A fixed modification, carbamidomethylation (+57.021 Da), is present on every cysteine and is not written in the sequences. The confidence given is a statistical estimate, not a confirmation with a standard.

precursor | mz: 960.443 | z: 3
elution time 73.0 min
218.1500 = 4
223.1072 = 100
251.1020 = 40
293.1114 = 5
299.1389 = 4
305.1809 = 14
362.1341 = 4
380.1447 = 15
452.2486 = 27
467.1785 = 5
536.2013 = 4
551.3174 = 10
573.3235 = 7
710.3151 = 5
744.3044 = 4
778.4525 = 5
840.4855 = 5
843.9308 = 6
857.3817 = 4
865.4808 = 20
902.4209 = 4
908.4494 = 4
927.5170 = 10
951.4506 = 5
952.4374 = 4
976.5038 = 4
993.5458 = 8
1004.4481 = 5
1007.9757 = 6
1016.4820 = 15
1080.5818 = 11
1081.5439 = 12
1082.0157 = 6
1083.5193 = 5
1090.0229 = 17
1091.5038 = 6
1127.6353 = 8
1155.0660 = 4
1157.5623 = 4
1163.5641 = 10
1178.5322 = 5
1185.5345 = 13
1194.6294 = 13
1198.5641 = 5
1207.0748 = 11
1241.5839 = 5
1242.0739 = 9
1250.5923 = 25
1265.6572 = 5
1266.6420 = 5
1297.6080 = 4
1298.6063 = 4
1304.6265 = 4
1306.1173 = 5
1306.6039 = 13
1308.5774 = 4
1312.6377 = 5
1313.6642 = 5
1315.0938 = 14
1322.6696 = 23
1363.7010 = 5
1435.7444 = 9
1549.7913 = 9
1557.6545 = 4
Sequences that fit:
- SYESSFFSEEHNLGANSQSNLVFSAK (prob. 99%)
Modifications: none | Elemental formula: C126H183N33O45 | Measured neutral mass: 2878.307 Da | Order not shown by the fragments: S1-Y2, S8-E9, N20-L21, A25-K26
Peak annotations:
y2	218.1500
a2	223.1072
b2	251.1020
YE internal	293.1114
y3	305.1809
b3-H2O	362.1341
b3	380.1447
y4	452.2486
b4	467.1785
b5-H2O	536.2013
y5	551.3174
y7	778.4525
y16 2+	843.9308
y8	865.4808
y17 2+	908.4494
y9-NH3	976.5038
y9	993.5458
y19-NH3 2+	1007.9757
y19 2+	1016.4820
y10	1080.5818
y20 2+	1090.0229
y21-NH3 2+	1155.0660
y21 2+	1163.5641
y11	1194.6294
y22-NH3 2+	1198.5641
y22 2+	1207.0748
y23-H2O 2+	1241.5839
y23-NH3 2+	1242.0739
y23 2+	1250.5923
y12	1265.6572
y24-H2O 2+	1306.1173
y24-NH3 2+	1306.6039
y24 2+	1315.0938
y13	1322.6696
y14	1435.7444
y15	1549.7913
b13	1557.6545
Likely co-fragmented peptide: CPPDVFPACHNSADSVSISGPLPSLEK, 3+, precursor 961.11. Ions: y5 573.3235, y8 840.4855, y9 927.5170, y11 1127.6353

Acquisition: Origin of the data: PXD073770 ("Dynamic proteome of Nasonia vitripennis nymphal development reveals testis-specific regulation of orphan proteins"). Sample species: Nasonia vitripennis. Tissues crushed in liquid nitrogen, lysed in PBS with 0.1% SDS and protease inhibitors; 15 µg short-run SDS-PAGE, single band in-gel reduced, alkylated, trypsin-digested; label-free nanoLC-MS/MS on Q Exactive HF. Protease for the digest: trypsin. Measurements were performed with Q Exactive HF as the instrument.